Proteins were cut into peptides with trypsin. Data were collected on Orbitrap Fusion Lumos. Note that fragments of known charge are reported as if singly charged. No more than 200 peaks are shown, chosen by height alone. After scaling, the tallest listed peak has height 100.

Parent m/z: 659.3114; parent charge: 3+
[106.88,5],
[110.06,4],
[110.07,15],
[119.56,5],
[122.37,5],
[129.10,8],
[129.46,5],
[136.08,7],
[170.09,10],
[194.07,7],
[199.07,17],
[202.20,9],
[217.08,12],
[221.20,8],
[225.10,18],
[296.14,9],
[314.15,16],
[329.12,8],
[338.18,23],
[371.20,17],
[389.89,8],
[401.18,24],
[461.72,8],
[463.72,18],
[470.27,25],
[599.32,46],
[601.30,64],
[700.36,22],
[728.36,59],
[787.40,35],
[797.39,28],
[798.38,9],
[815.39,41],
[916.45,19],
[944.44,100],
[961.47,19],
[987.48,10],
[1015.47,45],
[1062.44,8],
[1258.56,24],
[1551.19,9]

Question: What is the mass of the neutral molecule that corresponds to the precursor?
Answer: In daltons, 1974.912, from (m/z − 1.00728) × 3.

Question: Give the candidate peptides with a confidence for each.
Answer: RVDVEESEASSSVSISHSA
Certainty: confident
Other contenders: nothing close

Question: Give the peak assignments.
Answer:
y3 314.15
y4 401.18
y6 601.30
y7 700.36
y8 787.40
y10 961.47
b3 371.20
b4 470.27
b5 599.32
b6 728.36
b7 815.39
b8 944.44
b9 1015.47
y3-H2O 296.14
b7-H2O 797.39
b8-H2O++ 463.72
b12-H2O 1258.56
a9 987.48
internal ES-H2O 199.07
internal ES 217.08
internal SH 225.10
internal ISH 338.18
imm. H 110.07